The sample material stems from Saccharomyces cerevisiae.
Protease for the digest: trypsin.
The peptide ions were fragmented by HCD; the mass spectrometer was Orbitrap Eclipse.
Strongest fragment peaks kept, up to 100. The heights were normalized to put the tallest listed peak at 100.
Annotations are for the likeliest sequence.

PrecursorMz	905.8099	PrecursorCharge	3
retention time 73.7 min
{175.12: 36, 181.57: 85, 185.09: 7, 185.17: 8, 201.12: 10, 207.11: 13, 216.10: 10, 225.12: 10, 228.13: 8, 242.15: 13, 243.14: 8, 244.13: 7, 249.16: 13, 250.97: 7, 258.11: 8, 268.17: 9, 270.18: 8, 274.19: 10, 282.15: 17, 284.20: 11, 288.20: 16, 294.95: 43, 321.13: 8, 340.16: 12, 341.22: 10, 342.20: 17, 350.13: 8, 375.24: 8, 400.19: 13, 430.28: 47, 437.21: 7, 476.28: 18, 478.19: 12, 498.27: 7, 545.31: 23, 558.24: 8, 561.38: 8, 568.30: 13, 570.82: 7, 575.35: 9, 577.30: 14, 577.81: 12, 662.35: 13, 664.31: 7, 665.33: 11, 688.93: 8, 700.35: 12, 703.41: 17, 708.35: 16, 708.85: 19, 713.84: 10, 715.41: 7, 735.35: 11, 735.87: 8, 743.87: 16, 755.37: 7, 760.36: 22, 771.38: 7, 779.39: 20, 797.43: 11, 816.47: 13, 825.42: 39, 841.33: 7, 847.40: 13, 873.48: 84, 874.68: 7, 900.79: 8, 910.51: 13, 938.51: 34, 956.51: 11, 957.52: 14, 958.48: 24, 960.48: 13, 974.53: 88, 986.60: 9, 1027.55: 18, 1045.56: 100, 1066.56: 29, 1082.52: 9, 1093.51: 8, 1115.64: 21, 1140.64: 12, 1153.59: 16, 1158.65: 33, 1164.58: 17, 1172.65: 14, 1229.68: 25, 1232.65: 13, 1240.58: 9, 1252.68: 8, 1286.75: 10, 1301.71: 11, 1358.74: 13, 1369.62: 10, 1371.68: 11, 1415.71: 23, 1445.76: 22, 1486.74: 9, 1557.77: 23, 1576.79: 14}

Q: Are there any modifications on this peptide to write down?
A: Yes, report acetylation on K21.

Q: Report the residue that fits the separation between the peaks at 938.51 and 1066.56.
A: That is a gap of 128.05, so it matches glutamine (Q) (residue mass 128.06).

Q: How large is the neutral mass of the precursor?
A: Multiplying (m/z − 1.00728) by 3 gives a neutral mass of 2714.408 Da.

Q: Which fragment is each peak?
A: 175.12 -> y(1), 185.09 -> internal PS, 201.12 -> internal SI, 216.10 -> a(2), 242.15 -> internal LQ, 258.11 -> internal DAA, 274.19 -> y(2), 350.13 -> internal SFD, 400.19 -> b(3), 430.28 -> y(4), 478.19 -> internal QSFD, 545.31 -> y(5), 568.30 -> b(11)-H2O^2+, 570.82 -> y(11)-H2O^2+, 577.30 -> b(11)^2+, 708.35 -> b(13)^2+, 708.85 -> b(13)^2+ M+1, 715.41 -> y(6), 735.35 -> b(14)-NH3^2+, 743.87 -> b(14)^2+, 779.39 -> b(15)^2+, 797.43 -> a(8), 816.47 -> y(7), 825.42 -> b(8), 873.48 -> y(8), 910.51 -> a(9), 938.51 -> b(9), 956.51 -> y(9)-H2O, 957.52 -> y(9)-NH3, 974.53 -> y(9), 1027.55 -> y(10)-H2O, 1045.56 -> y(10), 1066.56 -> b(10), 1140.64 -> y(11)-H2O, 1153.59 -> b(11), 1158.65 -> y(11), 1229.68 -> y(12), 1415.71 -> b(13), 1486.74 -> b(14), 1557.77 -> b(15)

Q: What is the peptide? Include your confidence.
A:
- NERPSIGALQSFDAALATGTK(ac)DGVVR: 0.99

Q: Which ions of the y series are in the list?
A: y1, y2, y4, y5, y6, y7, y8, y9, y10, y11 and y12.

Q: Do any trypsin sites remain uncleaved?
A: None were missed.

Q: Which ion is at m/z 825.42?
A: m/z 825.42 is due to b(8), that is, the first 8 residues (NERPSIGA), charge 1+.